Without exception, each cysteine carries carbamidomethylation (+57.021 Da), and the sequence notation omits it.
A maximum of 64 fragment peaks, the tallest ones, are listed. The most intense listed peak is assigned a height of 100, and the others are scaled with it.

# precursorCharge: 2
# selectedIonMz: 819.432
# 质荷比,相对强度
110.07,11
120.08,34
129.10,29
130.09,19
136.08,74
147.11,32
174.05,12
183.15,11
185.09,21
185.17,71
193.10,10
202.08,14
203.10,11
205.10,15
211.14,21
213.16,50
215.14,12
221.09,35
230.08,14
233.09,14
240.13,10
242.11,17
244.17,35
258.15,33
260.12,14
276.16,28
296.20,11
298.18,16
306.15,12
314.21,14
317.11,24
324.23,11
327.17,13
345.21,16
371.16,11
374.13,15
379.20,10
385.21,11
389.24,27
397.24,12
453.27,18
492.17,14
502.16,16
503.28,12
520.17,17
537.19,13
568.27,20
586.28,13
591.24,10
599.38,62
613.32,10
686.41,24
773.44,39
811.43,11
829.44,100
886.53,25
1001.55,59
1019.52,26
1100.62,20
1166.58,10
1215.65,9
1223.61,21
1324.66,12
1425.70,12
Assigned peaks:
120.08 imm. F
129.10 y1-H2O
130.09 y1-NH3
147.11 y1
185.17 a2
213.16 b2
242.11 TTG-H2O internal
244.17 y2
260.12 TTG internal
296.20 b3-H2O
306.15 TGF internal
314.21 b3
327.17 PTQ internal
345.21 y3
397.24 b4-H2O
503.28 y5
586.28 PTQSAT internal
811.43 y8-H2O
829.44 y8
1019.52 y9
1166.58 y10
1223.61 y11
1324.66 y12
1425.70 y13
Proposed sequence: VLTTGFW[Trp->Kynurenin]PTQSATPK [high]
Modifications: oxidation to kynurenine on W7
Chemical formula: C75H116N18O23
Calculated mass: 1636.8461 Da
Backbone bonds with an ion: 10 of 14
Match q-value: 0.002

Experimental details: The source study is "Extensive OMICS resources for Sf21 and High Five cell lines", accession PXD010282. The study's record names Spodoptera frugiperda and Trichoplusia ni. Recorded for this sample: strain: Sf21; material: cells; extract: tryptic peptides, high pH reversed-phase prefractionated; method: MaxQuant Andromeda peak list, HCD FTMS. The peptides come from proteins digested with trypsin. Fragment peaks have been charge-reduced to 1+ wherever their charge could be determined.